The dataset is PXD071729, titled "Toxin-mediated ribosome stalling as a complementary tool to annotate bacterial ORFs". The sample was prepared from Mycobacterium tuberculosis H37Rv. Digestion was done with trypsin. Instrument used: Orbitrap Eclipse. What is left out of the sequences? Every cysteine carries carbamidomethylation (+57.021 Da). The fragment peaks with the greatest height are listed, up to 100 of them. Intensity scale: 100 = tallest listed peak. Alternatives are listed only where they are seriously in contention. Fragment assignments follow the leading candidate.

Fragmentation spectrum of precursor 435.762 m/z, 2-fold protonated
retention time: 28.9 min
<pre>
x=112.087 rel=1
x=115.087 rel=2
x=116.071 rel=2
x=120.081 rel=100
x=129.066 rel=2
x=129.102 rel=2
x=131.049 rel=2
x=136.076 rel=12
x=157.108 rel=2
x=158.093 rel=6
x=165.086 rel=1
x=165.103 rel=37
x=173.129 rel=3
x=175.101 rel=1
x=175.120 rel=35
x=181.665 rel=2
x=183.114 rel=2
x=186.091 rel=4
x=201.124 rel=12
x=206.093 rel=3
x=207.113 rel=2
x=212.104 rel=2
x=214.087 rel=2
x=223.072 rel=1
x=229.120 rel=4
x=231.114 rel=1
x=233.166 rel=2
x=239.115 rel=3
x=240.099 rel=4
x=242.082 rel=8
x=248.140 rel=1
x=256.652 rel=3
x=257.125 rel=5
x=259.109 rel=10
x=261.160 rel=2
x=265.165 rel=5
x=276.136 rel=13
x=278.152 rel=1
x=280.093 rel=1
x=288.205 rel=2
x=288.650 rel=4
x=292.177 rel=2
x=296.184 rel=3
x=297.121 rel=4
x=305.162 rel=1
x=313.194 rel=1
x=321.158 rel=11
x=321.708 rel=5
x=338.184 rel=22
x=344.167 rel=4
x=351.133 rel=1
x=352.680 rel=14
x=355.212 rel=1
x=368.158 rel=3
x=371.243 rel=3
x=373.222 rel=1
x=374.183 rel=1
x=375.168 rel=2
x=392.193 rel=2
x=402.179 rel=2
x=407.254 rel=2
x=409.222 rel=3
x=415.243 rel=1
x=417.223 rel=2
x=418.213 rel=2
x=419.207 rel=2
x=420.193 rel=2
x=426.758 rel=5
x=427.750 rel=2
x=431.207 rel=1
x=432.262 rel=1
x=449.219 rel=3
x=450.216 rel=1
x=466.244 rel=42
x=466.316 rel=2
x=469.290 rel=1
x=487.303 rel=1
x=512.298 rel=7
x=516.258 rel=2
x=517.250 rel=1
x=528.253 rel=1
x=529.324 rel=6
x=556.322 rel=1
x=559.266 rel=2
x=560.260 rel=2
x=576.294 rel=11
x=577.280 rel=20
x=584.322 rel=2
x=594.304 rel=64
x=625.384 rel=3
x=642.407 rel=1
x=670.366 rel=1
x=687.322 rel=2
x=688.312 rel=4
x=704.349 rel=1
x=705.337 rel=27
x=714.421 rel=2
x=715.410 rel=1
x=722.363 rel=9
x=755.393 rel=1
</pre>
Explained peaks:
y1 +R	175.120
y4 +PTR	529.324
y4^2+	265.165
y5 +L	642.407
y5^2+	321.708
y6^2+ +V	371.243
b2 +EV	229.120
y1-H2O	157.108
y1-NH3	158.093
y3-NH3	415.243
y4-NH3	512.298
y4-NH3^2+	256.652
y5-NH3	625.384
y5-NH3^2+	313.194
a2	201.124
parent-H2O^2+	426.758
Imm-R-NH3	112.087
Rank 1: EVLPTRR, 90%
Mods: none | Calculated monoisotopic mass: 869.5083 Da | Intensity explained: 16% | Backbone bonds with an ion: 4 of 6 | Protein match: Protein RecA (recA, P9WHJ3) | Order not shown by the fragments: P4-R6
Apparently also in the isolation window: FQQGAYR (2+, m/z 435.22): b2 276.136, y2 338.184, y3 409.222, y4 466.244, y5 594.304, y6 722.363